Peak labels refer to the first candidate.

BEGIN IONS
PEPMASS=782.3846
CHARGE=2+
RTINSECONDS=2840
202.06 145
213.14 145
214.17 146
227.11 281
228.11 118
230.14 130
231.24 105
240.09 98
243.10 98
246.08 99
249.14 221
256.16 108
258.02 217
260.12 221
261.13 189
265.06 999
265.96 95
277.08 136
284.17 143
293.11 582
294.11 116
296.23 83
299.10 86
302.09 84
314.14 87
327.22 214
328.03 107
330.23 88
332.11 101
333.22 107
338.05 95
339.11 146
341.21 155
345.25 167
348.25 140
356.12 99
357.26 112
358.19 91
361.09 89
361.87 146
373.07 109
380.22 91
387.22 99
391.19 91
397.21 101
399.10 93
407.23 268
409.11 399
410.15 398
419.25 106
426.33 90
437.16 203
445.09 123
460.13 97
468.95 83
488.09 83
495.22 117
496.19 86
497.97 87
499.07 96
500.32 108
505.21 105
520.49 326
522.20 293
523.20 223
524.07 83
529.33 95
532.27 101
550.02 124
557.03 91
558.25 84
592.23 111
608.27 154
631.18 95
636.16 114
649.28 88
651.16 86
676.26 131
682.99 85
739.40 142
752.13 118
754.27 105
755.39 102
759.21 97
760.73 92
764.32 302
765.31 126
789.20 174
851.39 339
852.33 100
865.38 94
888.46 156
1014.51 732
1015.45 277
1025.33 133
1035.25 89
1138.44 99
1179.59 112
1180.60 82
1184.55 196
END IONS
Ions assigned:
ion	m/z
a2	265.06
y8	1014.51
b2	293.11
a4	409.11
y7	851.39
y4	520.49
y6	764.32
a5	522.20
y8 isotope	1015.45
y3	407.23
y2	260.12
b4	437.16
y10	1184.55
y6 isotope	765.31
b5-H2O	532.27
y7 isotope	852.33
y2-NH3	243.10
b3	380.22
y7(2+)	426.33
y5	649.28
Putative peptide: YESGIYSDELFLK
Confidence: very high, 99%
Runners-up: none in contention
Elemental formula: C73H106N14O24
Monoisotopic mass: 1562.7504 Da
Error: +2.7 ppm
Cleavages seen: 10 of 12
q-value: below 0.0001
Neutral mass: 1562.755 Da

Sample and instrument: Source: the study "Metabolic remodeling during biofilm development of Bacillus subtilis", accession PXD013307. The sample derives from Bacillus subtilis subsp. subtilis NCIB 3610 = ATCC 6051 = DSM 10. Experimental condition: strain: NCIB 3610; material: pellicle biofilm cells; time: 28 h. Protease: trypsin. For these spectra the fragmentation method was HCD. Fragment tolerance: 0.5 m/z.